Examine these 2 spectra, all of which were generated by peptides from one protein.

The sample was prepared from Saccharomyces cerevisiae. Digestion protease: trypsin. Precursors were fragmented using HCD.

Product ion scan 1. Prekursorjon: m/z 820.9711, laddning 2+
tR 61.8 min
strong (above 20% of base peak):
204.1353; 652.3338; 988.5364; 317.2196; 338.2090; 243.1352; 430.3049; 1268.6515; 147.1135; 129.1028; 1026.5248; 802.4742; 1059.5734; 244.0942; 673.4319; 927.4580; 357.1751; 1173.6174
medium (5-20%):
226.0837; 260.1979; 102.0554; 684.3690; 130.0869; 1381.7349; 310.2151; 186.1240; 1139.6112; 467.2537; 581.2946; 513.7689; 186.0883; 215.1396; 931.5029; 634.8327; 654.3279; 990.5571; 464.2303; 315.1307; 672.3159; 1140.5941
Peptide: IRDIADNEVIELLK
Posterior probability: 99%
Identified fragments: y1 147.1135; y2 260.1979; b6 684.3690; b8 927.4580; b8²⁺ 464.2303; b9 1026.5248; b9²⁺ 513.7689; b10 1139.6112; b11 1268.6515; b11²⁺ 634.8327; b12 1381.7349; y1-H2O 129.1028; y1-NH3 130.0869; immonium E 102.0554

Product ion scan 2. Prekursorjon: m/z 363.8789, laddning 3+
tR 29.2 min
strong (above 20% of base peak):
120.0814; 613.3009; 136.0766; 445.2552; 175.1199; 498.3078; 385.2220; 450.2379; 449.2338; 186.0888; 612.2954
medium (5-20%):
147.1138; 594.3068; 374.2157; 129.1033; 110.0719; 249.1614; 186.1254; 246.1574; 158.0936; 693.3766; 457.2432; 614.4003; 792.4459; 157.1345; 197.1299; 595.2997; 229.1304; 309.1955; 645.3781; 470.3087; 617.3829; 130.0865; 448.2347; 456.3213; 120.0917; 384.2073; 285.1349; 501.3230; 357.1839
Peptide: IRDLFAQAR
Posterior probability: 99%
Identified fragments: y1 175.1199; y2 246.1574; y3 374.2157; y4 445.2552; b3 385.2220; b4 498.3078; b5 645.3781; y1-NH3 158.0936; y2-NH3 229.1304; a4 470.3087; a5 617.3829; immonium F 120.0814

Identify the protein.
Mitochondrial inner membrane i-AAA protease supercomplex subunit YME1 (YME1, P32795).

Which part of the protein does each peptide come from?
IRDLFAQAR (362-370), IRDIADNEVIELLK (655-668).

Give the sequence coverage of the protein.
3% (23 of 747 residues).